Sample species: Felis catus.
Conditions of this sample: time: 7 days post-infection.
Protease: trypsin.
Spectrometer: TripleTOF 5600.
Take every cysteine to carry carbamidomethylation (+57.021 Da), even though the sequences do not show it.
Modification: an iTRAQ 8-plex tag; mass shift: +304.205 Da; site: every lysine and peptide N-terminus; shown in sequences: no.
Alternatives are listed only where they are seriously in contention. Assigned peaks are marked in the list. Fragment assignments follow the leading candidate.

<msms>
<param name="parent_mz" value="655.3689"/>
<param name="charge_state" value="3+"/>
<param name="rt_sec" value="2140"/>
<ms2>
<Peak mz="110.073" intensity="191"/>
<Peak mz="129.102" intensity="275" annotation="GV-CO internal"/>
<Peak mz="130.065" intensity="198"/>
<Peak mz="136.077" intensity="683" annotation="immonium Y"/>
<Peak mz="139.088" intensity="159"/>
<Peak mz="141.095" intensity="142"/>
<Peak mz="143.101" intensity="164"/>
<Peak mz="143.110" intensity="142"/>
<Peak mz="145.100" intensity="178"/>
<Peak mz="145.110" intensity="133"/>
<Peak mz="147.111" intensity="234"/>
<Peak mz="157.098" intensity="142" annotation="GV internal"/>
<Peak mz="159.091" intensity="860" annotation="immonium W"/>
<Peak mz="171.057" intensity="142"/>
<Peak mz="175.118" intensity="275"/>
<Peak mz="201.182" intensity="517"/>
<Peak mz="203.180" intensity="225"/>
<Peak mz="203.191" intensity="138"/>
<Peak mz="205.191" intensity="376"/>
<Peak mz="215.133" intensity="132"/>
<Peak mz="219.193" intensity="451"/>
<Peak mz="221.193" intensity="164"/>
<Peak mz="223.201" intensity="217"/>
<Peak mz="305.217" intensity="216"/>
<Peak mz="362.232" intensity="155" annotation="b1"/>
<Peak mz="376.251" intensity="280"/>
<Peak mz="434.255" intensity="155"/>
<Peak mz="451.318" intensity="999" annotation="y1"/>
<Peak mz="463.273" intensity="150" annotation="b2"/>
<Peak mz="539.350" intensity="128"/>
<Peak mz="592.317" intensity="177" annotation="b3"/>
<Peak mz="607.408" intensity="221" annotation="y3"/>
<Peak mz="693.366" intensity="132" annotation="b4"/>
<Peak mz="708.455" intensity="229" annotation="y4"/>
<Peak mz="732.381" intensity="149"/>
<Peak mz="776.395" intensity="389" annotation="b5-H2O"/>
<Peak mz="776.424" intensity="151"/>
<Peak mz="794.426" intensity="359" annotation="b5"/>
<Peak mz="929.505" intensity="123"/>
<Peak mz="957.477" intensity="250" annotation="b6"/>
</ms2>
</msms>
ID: GTETTYWLTGVK [0.99]
Modified residues: only the fixed ones; Theoretical neutral mass: 1963.0876 Da; Share of listed intensity explained: 48%; Bond coverage: 9 of 11; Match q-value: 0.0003; Protein match: Guanylate cyclase (GUCY2C, A0ABI7ZGN0); Observed mass: 1963.085 Da